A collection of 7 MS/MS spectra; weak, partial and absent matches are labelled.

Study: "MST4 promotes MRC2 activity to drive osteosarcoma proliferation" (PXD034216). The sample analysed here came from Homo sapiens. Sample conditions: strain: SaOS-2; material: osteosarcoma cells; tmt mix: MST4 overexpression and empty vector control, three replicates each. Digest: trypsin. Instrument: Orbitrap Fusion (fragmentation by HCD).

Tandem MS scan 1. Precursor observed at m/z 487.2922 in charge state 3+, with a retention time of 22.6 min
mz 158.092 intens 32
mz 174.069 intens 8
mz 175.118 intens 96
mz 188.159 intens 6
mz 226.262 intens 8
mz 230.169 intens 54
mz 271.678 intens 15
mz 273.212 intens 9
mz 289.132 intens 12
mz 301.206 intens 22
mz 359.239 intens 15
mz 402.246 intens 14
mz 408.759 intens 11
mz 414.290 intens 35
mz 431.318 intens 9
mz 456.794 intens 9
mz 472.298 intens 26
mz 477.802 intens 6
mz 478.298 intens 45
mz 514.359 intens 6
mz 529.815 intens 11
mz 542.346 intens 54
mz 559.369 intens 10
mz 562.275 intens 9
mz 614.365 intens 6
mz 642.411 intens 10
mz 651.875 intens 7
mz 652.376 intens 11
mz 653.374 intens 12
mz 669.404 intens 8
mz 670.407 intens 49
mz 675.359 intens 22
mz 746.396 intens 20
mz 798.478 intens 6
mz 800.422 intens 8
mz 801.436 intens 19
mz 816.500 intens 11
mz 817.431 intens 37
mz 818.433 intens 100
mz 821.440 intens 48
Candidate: [TMT6plex]-K[TMT6plex]IQN[Deamidated]DAGVR - speculative
Fragment ions:
mz 158.092 intens 32 y_1-17
mz 174.069 intens 8 n/a
mz 175.118 intens 96 y_1
mz 188.159 intens 6 n/a
mz 226.262 intens 8 n/a
mz 230.169 intens 54 intact tag
mz 271.678 intens 15 n/a
mz 273.212 intens 9 n/a
mz 289.132 intens 12 n/a
mz 301.206 intens 22 n/a
mz 359.239 intens 15 n/a
mz 402.246 intens 14 y_4
mz 408.759 intens 11 n/a
mz 414.290 intens 35 n/a
mz 431.318 intens 9 n/a
mz 456.794 intens 9 n/a
mz 472.298 intens 26 b_4^2
mz 477.802 intens 6 n/a
mz 478.298 intens 45 n/a
mz 514.359 intens 6 n/a
mz 529.815 intens 11 b_5^2
mz 542.346 intens 54 n/a
mz 559.369 intens 10 n/a
mz 562.275 intens 9 n/a
mz 614.365 intens 6 n/a
mz 642.411 intens 10 n/a
mz 651.875 intens 7 n/a
mz 652.376 intens 11 n/a
mz 653.374 intens 12 n/a
mz 669.404 intens 8 n/a
mz 670.407 intens 49 n/a
mz 675.359 intens 22 n/a
mz 746.396 intens 20 n/a
mz 798.478 intens 6 n/a
mz 800.422 intens 8 n/a
mz 801.436 intens 19 n/a
mz 816.500 intens 11 n/a
mz 817.431 intens 37 n/a
mz 818.433 intens 100 n/a
mz 821.440 intens 48 n/a

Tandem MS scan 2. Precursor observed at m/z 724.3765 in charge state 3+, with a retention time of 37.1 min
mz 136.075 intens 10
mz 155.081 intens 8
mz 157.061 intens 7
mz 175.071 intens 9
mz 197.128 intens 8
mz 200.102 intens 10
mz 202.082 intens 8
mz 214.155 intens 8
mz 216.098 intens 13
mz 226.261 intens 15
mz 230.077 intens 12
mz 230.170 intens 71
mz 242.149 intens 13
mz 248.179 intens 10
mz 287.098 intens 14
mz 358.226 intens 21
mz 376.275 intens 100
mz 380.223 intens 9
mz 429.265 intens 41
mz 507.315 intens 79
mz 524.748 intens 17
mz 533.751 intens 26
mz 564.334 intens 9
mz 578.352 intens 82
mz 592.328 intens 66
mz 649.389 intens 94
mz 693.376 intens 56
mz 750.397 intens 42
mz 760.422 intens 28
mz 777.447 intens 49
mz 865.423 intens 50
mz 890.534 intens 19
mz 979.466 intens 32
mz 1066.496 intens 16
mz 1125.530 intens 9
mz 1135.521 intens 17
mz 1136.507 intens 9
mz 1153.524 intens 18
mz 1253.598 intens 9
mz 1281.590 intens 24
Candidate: [TMT6plex]-QAYTGN[Deamidated]NSSQIQAAMK[TMT6plex] - good
Modified residues: a TMT 6/10/11-plex tag on the N-terminus, deamidation on N6 and a TMT 6/10/11-plex tag on K16
Mass error: -0.8 ppm
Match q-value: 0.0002
Order not fixed by the main ion series: none
Fragment ions:
mz 136.075 intens 10 immonium Y
mz 155.081 intens 8 n/a
mz 157.061 intens 7 int SS-18
mz 175.071 intens 9 int SS
mz 197.128 intens 8 n/a
mz 200.102 intens 10 int QA
mz 202.082 intens 8 int NS
mz 214.155 intens 8 int QI-28
mz 216.098 intens 13 int SQ
mz 226.261 intens 15 n/a
mz 230.077 intens 12 int N[Deamidated]N
mz 230.170 intens 71 intact tag
mz 242.149 intens 13 int QI
mz 248.179 intens 10 n/a
mz 287.098 intens 14 int GN[Deamidated]N
mz 358.226 intens 21 b_1
mz 376.275 intens 100 y_1
mz 380.223 intens 9 n/a
mz 429.265 intens 41 b_2
mz 507.315 intens 79 y_2
mz 524.748 intens 17 n/a
mz 533.751 intens 26 n/a
mz 564.334 intens 9 a_3
mz 578.352 intens 82 y_3
mz 592.328 intens 66 b_3
mz 649.389 intens 94 y_4
mz 693.376 intens 56 b_4
mz 750.397 intens 42 b_5
mz 760.422 intens 28 y_5-17
mz 777.447 intens 49 y_5
mz 865.423 intens 50 b_6
mz 890.534 intens 19 y_6
mz 979.466 intens 32 b_7
mz 1066.496 intens 16 b_8
mz 1125.530 intens 9 a_9
mz 1135.521 intens 17 b_9-18
mz 1136.507 intens 9 b_9-17
mz 1153.524 intens 18 b_9
mz 1253.598 intens 9 a_10
mz 1281.590 intens 24 b_10

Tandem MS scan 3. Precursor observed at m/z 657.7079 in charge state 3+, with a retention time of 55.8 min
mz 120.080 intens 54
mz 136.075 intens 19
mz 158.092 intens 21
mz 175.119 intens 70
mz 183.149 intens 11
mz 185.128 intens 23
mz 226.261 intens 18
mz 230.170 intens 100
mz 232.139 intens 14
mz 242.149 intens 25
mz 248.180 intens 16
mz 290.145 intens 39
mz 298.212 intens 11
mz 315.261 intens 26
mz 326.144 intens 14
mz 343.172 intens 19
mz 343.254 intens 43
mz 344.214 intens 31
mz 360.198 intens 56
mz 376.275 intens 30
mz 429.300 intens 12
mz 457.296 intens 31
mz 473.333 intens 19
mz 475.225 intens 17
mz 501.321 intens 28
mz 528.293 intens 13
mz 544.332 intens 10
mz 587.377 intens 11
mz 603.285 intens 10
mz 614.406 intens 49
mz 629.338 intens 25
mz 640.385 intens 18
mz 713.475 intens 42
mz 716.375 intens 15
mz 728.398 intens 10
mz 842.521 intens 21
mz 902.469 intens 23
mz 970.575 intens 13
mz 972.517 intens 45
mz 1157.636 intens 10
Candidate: [TMT6plex]-LASIVEQVSVLQN[Deamidated]QGR - firm
Modified residues: a TMT 6/10/11-plex tag on the N-terminus and deamidation on N13
Mass error: +1.0 ppm
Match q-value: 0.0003
Order not fixed by the main ion series: A2-S3, S9-L11
Fragment ions:
mz 120.080 intens 54 n/a
mz 136.075 intens 19 n/a
mz 158.092 intens 21 y_1-17
mz 175.119 intens 70 y_1
mz 183.149 intens 11 n/a
mz 185.128 intens 23 n/a
mz 226.261 intens 18 n/a
mz 230.170 intens 100 intact tag
mz 232.139 intens 14 y_2
mz 242.149 intens 25 int LQ
mz 248.180 intens 16 n/a
mz 290.145 intens 39 n/a
mz 298.212 intens 11 n/a
mz 315.261 intens 26 a_1
mz 326.144 intens 14 n/a
mz 343.172 intens 19 y_3-17
mz 343.254 intens 43 b_1
mz 344.214 intens 31 n/a
mz 360.198 intens 56 y_3
mz 376.275 intens 30 n/a
mz 429.300 intens 12 n/a
mz 457.296 intens 31 n/a
mz 473.333 intens 19 n/a
mz 475.225 intens 17 y_4
mz 501.321 intens 28 b_3
mz 528.293 intens 13 n/a
mz 544.332 intens 10 n/a
mz 587.377 intens 11 n/a
mz 603.285 intens 10 y_5
mz 614.406 intens 49 b_4
mz 629.338 intens 25 n/a
mz 640.385 intens 18 n/a
mz 713.475 intens 42 b_5
mz 716.375 intens 15 n/a
mz 728.398 intens 10 n/a
mz 842.521 intens 21 b_6
mz 902.469 intens 23 y_8
mz 970.575 intens 13 b_7
mz 972.517 intens 45 n/a
mz 1157.636 intens 10 n/a

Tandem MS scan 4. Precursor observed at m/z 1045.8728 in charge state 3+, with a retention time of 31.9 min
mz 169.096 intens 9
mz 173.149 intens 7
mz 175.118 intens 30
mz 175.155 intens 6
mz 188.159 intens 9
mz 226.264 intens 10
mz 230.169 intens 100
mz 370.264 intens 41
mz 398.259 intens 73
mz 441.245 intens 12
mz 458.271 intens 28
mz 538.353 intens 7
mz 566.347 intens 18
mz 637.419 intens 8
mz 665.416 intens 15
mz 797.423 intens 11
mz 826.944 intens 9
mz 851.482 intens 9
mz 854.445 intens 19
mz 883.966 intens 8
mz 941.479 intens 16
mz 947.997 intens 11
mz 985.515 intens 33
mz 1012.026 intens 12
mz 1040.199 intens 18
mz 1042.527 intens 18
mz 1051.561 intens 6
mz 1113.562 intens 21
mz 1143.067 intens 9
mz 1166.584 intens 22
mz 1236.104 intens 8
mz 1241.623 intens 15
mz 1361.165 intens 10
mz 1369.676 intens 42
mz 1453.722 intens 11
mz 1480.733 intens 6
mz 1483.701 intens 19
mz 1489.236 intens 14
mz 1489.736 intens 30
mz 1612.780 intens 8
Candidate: [TMT6plex]-PAPAVGEAEDK[TMT6plex]ENQQATSGPNQPSVR - firm
Modified residues: a TMT 6/10/11-plex tag on the N-terminus and a TMT 6/10/11-plex tag on K11
Mass error: -1.0 ppm
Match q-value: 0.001
Order not fixed by the main ion series: P1-A2, P3-A4, G6-E7, A8-E9, K11-E12, P20-Q22, P23-V25
Fragment ions:
mz 169.096 intens 9 int AP
mz 173.149 intens 7 n/a
mz 175.118 intens 30 y_1
mz 175.155 intens 6 n/a
mz 188.159 intens 9 n/a
mz 226.264 intens 10 n/a
mz 230.169 intens 100 intact tag
mz 370.264 intens 41 a_2
mz 398.259 intens 73 b_2
mz 441.245 intens 12 y_4-17
mz 458.271 intens 28 y_4
mz 538.353 intens 7 a_4
mz 566.347 intens 18 b_4
mz 637.419 intens 8 a_5
mz 665.416 intens 15 b_5
mz 797.423 intens 11 y_7
mz 826.944 intens 9 b_12^2
mz 851.482 intens 9 b_7
mz 854.445 intens 19 y_8
mz 883.966 intens 8 b_13^2
mz 941.479 intens 16 y_9
mz 947.997 intens 11 b_14^2
mz 985.515 intens 33 y_16^2
mz 1012.026 intens 12 b_15^2
mz 1040.199 intens 18 precursor-17^3
mz 1042.527 intens 18 y_10
mz 1051.561 intens 6 b_9
mz 1113.562 intens 21 y_11
mz 1143.067 intens 9 y_19^2
mz 1166.584 intens 22 b_10
mz 1236.104 intens 8 y_21^2
mz 1241.623 intens 15 y_12
mz 1361.165 intens 10 y_24-17^2
mz 1369.676 intens 42 y_13
mz 1453.722 intens 11 n/a
mz 1480.733 intens 6 n/a
mz 1483.701 intens 19 n/a
mz 1489.236 intens 14 n/a
mz 1489.736 intens 30 n/a
mz 1612.780 intens 8 n/a

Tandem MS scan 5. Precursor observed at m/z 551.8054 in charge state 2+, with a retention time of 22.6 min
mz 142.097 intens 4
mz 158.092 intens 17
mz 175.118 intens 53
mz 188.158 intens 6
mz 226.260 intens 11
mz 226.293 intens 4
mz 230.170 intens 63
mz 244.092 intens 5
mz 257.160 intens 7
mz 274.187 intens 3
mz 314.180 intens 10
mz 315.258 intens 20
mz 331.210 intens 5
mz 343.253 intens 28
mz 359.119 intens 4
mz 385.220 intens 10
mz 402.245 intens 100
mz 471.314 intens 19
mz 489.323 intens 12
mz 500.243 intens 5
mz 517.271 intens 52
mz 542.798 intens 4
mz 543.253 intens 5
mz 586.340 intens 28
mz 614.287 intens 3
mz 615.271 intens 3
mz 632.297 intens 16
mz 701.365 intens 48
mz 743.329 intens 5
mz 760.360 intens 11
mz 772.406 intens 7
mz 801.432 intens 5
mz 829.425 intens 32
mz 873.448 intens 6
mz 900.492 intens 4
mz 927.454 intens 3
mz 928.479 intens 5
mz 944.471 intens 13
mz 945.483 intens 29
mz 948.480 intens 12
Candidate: [TMT6plex]-IQN[Deamidated]DAGVR - firm
Modified residues: a TMT 6/10/11-plex tag on the N-terminus and deamidation on N3
Mass error: -1.7 ppm
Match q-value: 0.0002
Order not fixed by the main ion series: none
Fragment ions:
mz 142.097 intens 4 n/a
mz 158.092 intens 17 y_1-17
mz 175.118 intens 53 y_1
mz 188.158 intens 6 n/a
mz 226.260 intens 11 n/a
mz 226.293 intens 4 n/a
mz 230.170 intens 63 intact tag
mz 244.092 intens 5 int QN[Deamidated]
mz 257.160 intens 7 y_2-17
mz 274.187 intens 3 y_2
mz 314.180 intens 10 y_3-17
mz 315.258 intens 20 a_1
mz 331.210 intens 5 y_3
mz 343.253 intens 28 b_1
mz 359.119 intens 4 int QN[Deamidated]D
mz 385.220 intens 10 y_4-17
mz 402.245 intens 100 y_4
mz 471.314 intens 19 b_2
mz 489.323 intens 12 n/a
mz 500.243 intens 5 y_5-17
mz 517.271 intens 52 y_5
mz 542.798 intens 4 precursor-18^2
mz 543.253 intens 5 n/a
mz 586.340 intens 28 b_3
mz 614.287 intens 3 y_6-18
mz 615.271 intens 3 y_6-17
mz 632.297 intens 16 y_6
mz 701.365 intens 48 b_4
mz 743.329 intens 5 y_7-17
mz 760.360 intens 11 y_7
mz 772.406 intens 7 b_5
mz 801.432 intens 5 a_6
mz 829.425 intens 32 b_6
mz 873.448 intens 6 n/a
mz 900.492 intens 4 n/a
mz 927.454 intens 3 n/a
mz 928.479 intens 5 n/a
mz 944.471 intens 13 n/a
mz 945.483 intens 29 n/a
mz 948.480 intens 12 n/a

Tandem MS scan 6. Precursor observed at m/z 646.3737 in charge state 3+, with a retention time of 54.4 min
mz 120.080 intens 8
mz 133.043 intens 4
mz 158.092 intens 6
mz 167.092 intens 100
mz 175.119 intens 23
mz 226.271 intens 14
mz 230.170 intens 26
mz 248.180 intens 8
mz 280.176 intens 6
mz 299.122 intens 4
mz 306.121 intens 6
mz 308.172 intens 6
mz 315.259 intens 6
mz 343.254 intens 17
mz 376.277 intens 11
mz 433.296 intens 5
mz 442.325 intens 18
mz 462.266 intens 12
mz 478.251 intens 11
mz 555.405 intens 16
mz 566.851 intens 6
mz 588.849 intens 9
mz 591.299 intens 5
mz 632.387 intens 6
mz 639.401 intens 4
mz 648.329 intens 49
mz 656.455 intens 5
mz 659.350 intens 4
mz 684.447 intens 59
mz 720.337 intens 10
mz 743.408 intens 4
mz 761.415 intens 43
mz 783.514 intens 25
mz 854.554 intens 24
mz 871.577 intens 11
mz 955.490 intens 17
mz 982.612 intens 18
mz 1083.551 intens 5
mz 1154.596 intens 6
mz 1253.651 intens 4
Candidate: [TMT6plex]-LVLEVAQH[Carbamidomethyl]LGESTVR - good
Modified residues: a TMT 6/10/11-plex tag on the N-terminus and carbamidomethylation on H8
Mass error: +2.5 ppm
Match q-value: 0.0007
Order not fixed by the main ion series: G10-E11, S12-V14
Fragment ions:
mz 120.080 intens 8 n/a
mz 133.043 intens 4 n/a
mz 158.092 intens 6 y_1-17
mz 167.092 intens 100 n/a
mz 175.119 intens 23 y_1
mz 226.271 intens 14 n/a
mz 230.170 intens 26 intact tag
mz 248.180 intens 8 n/a
mz 280.176 intens 6 int H[Carbamidomethyl]L-28
mz 299.122 intens 4 n/a
mz 306.121 intens 6 n/a
mz 308.172 intens 6 int H[Carbamidomethyl]L
mz 315.259 intens 6 a_1
mz 343.254 intens 17 b_1
mz 376.277 intens 11 n/a
mz 433.296 intens 5 n/a
mz 442.325 intens 18 b_2
mz 462.266 intens 12 y_4
mz 478.251 intens 11 y_8^2
mz 555.405 intens 16 b_3
mz 566.851 intens 6 n/a
mz 588.849 intens 9 b_8^2
mz 591.299 intens 5 n/a
mz 632.387 intens 6 n/a
mz 639.401 intens 4 n/a
mz 648.329 intens 49 y_6
mz 656.455 intens 5 a_4
mz 659.350 intens 4 n/a
mz 684.447 intens 59 b_4
mz 720.337 intens 10 n/a
mz 743.408 intens 4 y_7-18
mz 761.415 intens 43 y_7
mz 783.514 intens 25 b_5
mz 854.554 intens 24 b_6
mz 871.577 intens 11 n/a
mz 955.490 intens 17 y_8
mz 982.612 intens 18 b_7
mz 1083.551 intens 5 y_9
mz 1154.596 intens 6 y_10
mz 1253.651 intens 4 y_11

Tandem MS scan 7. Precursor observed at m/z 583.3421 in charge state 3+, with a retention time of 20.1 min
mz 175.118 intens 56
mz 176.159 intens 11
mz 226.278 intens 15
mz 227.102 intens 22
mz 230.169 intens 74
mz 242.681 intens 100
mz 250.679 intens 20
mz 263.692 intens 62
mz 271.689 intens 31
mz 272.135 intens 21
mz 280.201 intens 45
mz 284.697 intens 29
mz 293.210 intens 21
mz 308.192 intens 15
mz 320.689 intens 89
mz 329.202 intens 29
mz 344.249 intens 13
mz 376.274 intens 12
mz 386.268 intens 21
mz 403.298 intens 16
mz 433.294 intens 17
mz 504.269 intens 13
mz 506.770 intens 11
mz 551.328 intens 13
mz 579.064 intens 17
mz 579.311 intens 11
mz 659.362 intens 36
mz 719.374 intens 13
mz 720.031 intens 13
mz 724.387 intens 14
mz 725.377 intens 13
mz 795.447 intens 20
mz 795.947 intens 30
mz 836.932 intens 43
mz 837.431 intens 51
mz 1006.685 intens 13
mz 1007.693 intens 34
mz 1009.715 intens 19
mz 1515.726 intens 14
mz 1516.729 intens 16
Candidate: no peptide assigned